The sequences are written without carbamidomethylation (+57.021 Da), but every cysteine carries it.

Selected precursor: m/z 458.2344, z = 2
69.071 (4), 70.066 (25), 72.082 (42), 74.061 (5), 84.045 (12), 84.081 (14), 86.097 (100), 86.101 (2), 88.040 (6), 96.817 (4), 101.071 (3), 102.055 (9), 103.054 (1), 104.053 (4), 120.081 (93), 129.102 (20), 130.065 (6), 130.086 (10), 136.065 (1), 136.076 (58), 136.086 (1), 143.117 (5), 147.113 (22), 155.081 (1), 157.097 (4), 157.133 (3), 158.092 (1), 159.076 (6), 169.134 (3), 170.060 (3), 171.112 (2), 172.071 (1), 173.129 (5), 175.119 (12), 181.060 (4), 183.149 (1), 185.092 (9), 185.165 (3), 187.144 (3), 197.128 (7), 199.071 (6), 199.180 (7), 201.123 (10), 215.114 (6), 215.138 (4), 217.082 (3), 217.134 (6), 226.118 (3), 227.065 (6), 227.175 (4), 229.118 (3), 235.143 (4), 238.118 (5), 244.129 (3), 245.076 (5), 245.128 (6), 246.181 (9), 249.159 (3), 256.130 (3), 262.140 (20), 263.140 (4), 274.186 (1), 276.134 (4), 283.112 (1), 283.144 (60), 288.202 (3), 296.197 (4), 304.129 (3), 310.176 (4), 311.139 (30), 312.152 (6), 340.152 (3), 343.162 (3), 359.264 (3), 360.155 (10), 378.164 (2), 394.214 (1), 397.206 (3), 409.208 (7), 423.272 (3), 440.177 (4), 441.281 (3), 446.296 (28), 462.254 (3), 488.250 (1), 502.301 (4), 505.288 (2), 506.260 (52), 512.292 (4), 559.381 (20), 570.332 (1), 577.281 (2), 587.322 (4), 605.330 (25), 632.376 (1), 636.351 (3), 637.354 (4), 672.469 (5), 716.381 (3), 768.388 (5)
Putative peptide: FYVPFDK
Conf.: 99%
Formula: C47H62N8O11; Monoisotopic mass: 914.4538 Da; Error: +0.5 ppm; Matched intensity: 56%; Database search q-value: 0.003; Peptide ends: one end was not made by the enzyme
Annotated peaks: 70.07 -> P immonium, 72.08 -> V immonium, 84.08 -> K-NH3 immonium, 88.04 -> D immonium, 120.08 -> F immonium, 129.10 -> y1-H2O+, 130.09 -> y1-NH3+, 136.08 -> Y immonium, 147.11 -> y1+, 169.13 -> int. VP-CO, 197.13 -> int. VP, 217.13 -> int. PF-CO, 235.14 -> int. YV-CO, 244.13 -> y2-H2O+, 245.13 -> int. PF, 262.14 -> y2+, 263.14 -> int. YV, 283.14 -> a2+, 311.14 -> b2+, 360.16 -> int. PFD, 409.21 -> y3+, 488.25 -> y4-H2O+, 506.26 -> y4+, 587.32 -> y5-H2O+, 605.33 -> y5+, 768.39 -> y6+

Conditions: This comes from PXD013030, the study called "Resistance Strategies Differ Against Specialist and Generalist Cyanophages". Sample details: organism: Synechococcus; treatment: cyanophage infection. The protease used was trypsin. Spectra from Q Exactive, fragmentation method HCD.